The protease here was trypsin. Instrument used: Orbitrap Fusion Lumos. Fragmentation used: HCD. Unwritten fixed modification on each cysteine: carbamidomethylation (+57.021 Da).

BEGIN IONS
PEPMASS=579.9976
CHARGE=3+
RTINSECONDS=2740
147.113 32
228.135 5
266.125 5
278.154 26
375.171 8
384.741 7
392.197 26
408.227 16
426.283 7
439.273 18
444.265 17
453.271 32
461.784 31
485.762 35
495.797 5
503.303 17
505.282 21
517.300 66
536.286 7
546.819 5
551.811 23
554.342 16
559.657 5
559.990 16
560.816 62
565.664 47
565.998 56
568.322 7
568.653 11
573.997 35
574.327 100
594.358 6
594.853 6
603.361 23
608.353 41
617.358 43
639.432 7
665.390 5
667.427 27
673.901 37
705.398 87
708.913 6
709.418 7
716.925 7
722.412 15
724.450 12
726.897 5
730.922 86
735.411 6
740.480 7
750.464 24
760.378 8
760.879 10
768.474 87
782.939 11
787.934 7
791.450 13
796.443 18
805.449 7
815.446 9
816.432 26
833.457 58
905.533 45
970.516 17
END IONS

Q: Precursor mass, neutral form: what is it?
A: 1736.971 Da; that is (m/z − 1.00728) times 3.

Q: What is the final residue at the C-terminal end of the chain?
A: That is lysine (K).

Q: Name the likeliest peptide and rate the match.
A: [+43.0058]-ILRQLTHQSIINMK (prob. 0.85); alternatively other (prob. 0.15)

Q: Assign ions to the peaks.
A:
precursor-NH3+++: 574.327
y6+: 705.398
b6+: 768.474
b12++: 730.922
b8++: 517.300
b9++: 560.816
y7+: 833.457
b7+: 905.533
b10++: 617.358
b10-H2O++: 608.353
b11++: 673.901
y8++: 485.762
precursor-H2O+++: 573.997
b7++: 453.271
y1+: 147.113
b5+: 667.427
y2+: 278.154
y3+: 392.197
y7-NH3+: 816.432
b6-H2O+: 750.464
b9-H2O++: 551.811
y4+: 505.282
b13++: 796.443
y8+: 970.516
b7-H2O++: 444.265
b4+: 554.342
y7-H2O++: 408.227
b12-NH3++: 722.412
y13++: 791.450
y13-NH3++: 782.939
y7-H2O+: 815.446
y3-NH3+: 375.171
y9++: 536.286
a6+: 740.480
b13-NH3++: 787.934
b6++: 384.741
b3+: 426.283
a5+: 639.432
internal HQ: 266.125
b11-NH3++: 665.390
internal IN: 228.135